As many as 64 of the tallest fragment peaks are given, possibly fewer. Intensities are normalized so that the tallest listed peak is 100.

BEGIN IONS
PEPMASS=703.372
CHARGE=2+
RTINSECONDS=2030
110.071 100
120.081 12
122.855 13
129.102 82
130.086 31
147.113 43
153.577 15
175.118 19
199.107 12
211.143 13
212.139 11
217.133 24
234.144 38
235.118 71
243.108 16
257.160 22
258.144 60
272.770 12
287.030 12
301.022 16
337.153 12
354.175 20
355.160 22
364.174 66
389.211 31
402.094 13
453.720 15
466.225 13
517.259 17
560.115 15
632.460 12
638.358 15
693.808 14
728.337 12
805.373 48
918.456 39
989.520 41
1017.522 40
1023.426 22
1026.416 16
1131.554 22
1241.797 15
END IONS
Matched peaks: y1-H2O = 129.10; y1-NH3 = 130.09; y1 = 147.11; y2-H2O = 257.16; y2-NH3 = 258.14; y3 = 389.21; b6 = 805.37; b7 = 918.46; b8 = 1017.52
Shortlist: {"LNRYEELVNQK": "good, 90%"}
Modifications: none
Molecular formula: C61H100N18O20
Intensity explained: 35%
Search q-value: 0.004
Protein match: Energy-dependent translational throttle protein EttA (yjjK, A0A0K2GK24)
Residues: 296-306
Species: Nitrospira moscoviensis
Order not fixed by the main ion series: L1-E6, N9-Q10

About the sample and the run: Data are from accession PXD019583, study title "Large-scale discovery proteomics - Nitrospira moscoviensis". Organism(s): Nitrospira moscoviensis. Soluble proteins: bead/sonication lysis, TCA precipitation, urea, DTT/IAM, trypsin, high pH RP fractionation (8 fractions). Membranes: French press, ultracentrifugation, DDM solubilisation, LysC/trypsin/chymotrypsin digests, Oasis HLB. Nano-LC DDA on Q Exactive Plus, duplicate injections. Experimental condition: run type: fraction series; strain: M-1; genome: NZ_CP011801.1; material: cells; medium: NOB mineral salts medium with nitrite; setting: membrane bioreactor, steady state; extract: soluble protein fraction, high pH reversed-phase fractionated; fraction: high pH fraction 3. Digest: trypsin.